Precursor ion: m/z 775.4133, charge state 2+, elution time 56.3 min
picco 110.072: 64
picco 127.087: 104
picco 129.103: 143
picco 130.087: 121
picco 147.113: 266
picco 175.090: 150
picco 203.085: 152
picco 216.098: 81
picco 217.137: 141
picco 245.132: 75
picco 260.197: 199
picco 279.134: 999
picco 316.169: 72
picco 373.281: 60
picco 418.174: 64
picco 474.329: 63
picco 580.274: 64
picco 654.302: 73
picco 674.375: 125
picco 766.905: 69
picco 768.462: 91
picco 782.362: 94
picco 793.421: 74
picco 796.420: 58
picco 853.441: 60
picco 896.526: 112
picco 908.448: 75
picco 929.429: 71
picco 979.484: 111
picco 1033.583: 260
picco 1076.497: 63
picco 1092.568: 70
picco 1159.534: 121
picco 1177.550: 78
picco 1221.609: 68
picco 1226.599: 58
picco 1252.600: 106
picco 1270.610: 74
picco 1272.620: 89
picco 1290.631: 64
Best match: AMTNVHQFFTLLK (confidence 99%)
Modified residues: none
Chemical formula: C72H112N18O18S
Calculated mass: 1548.8123 Da
Bonds covered: 10 of 12
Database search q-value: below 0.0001
Protein match: Hemin-degrading factor (GPY51_01925, A0A6L9JJ53)
Protein positions: 192-204
Order taken from the database: A1-M2, T3-N4
Assigned peaks:
y1	147.113
y2	260.197
y3	373.281
y4	474.329
y6	768.462
y7	896.526
y8	1033.583
y11++	674.375
b2	203.085
b4	418.174
b6	654.302
b7	782.362
b8	929.429
b9	1076.497
b10	1177.550
b11	1290.631
y1-H2O	129.103
y1-NH3	130.087
b10-H2O	1159.534
b10-H2O++	580.274
b11-H2O	1272.620
a2	175.090
parent-NH3++	766.905
int TN	216.098
imm. H	110.072

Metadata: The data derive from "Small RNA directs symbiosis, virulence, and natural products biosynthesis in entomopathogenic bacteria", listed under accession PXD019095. The origin of the sample is Photorhabdus laumondii. Proteins were subjected to digestion with trypsin. The peptides were measured on Q Exactive.